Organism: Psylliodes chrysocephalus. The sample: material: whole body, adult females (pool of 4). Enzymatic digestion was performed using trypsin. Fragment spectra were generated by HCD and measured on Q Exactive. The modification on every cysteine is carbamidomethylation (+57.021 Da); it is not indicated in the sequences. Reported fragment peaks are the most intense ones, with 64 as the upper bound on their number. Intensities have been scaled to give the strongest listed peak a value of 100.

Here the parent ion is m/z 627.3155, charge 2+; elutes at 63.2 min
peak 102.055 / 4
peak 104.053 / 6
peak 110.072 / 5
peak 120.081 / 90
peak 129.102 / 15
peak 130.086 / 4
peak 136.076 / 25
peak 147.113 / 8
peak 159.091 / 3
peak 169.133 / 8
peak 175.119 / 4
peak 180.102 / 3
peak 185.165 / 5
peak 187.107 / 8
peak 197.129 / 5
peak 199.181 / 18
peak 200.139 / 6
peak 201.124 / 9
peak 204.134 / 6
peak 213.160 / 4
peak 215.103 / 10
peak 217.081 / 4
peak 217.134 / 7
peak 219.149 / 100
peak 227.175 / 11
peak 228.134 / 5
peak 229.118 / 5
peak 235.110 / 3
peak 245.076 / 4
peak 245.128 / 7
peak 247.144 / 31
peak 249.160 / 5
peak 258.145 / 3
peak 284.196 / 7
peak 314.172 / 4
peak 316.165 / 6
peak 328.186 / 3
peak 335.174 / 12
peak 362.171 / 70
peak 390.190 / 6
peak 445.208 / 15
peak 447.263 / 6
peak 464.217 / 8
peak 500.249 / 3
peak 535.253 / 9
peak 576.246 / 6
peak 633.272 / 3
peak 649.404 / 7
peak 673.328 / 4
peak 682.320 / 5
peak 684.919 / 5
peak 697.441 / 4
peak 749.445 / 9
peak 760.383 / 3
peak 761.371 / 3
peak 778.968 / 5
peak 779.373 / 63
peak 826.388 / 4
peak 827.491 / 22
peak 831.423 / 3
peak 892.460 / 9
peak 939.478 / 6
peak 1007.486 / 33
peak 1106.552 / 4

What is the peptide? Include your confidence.
FVDLPFAEMGK - 0.99

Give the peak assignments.
102.055 immonium E, 104.053 immonium M, 120.081 immonium F, 129.102 y1-H2O, 130.086 y1-NH3, 147.113 y1, 187.107 y2-NH3, 201.124 internal DL-CO, 204.134 y2, 215.103 internal VD, 217.134 internal PF-CO, 219.149 a2, 229.118 internal DL, 245.128 internal PF, 247.144 b2, 316.165 internal PFA, 328.186 internal VDL, 335.174 y3, 362.171 b3, 390.190 y7++, 445.208 internal PFAE, 464.217 y4, 535.253 y5, 576.246 internal PFAEM, 633.272 internal PFAEMG, 682.320 y6, 761.371 y7-H2O, 779.373 y7, 892.460 y8, 1007.486 y9, 1106.552 y10

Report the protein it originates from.
Bifunctional glutamate/proline--tRNA ligase (PSYICH_LOCUS12295, A0A9P0GDY6), residues 194 to 204.

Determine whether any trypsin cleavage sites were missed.
None present.

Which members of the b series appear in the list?
b2 and b3.

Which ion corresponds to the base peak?
At m/z 219.149: a2, corresponding to the first 2 residues (FV), charge 1+, minus CO.